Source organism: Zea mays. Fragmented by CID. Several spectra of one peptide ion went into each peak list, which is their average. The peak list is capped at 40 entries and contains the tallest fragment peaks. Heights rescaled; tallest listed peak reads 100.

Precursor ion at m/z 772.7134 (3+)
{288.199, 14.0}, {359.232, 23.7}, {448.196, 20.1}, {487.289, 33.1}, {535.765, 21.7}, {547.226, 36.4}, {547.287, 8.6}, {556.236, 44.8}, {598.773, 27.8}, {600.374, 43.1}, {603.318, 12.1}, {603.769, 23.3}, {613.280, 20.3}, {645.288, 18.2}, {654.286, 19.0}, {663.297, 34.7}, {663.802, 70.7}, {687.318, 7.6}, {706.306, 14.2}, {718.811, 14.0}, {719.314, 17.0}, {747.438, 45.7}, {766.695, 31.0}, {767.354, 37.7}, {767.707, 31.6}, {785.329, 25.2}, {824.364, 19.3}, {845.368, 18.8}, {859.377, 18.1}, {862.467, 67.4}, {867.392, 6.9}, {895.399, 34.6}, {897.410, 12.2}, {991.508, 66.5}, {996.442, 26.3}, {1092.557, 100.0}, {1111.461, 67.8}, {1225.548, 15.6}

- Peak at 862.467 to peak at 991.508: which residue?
  Gap: 129.041 | Match: glutamate (E) | Residue mass: 129.043

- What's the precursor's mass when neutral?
  2315.118 Da. Working: subtract the proton mass 1.00728 from the m/z, then multiply by 3.

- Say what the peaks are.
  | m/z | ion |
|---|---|
| 288.199 | y2 |
| 359.232 | y3 |
| 448.196 | b10++ |
| 487.289 | y4 |
| 547.226 | b12-H2O++ |
| 556.236 | b12++ |
| 600.374 | y5 |
| 603.318 | y10++ |
| 603.769 | b13-H2O++ |
| 654.286 | b14-H2O++ |
| 663.297 | b14++ |
| 718.811 | b15-H2O++ |
| 719.314 | b15-H2O++ 13C |
| 747.438 | y6 |
| 766.695 | precursor-H2O+++ |
| 767.354 | b8 |
| 785.329 | b16++ |
| 824.364 | b9 |
| 862.467 | y7 |
| 867.392 | a10 |
| 895.399 | b10 |
| 991.508 | y8 |
| 996.442 | b11 |
| 1092.557 | y9 |
| 1111.461 | b12 |

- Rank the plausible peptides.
  GGPHPASYGATDITEDFIQAIR (prob. 0.99)

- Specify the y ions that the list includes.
  y2, y3, y4, y5, y6, y7, y8, y9 and y10.

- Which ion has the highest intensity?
  The m/z 1092.557 peak is y9, meaning the last 9 residues (TEDFIQAIR), charge 1+.

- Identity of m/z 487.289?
  The ion at m/z 487.289 is y4, corresponding to the last 4 residues (QAIR), charge 1+.

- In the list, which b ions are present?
  b8, b9, b10, b11, b12, b14 and b16.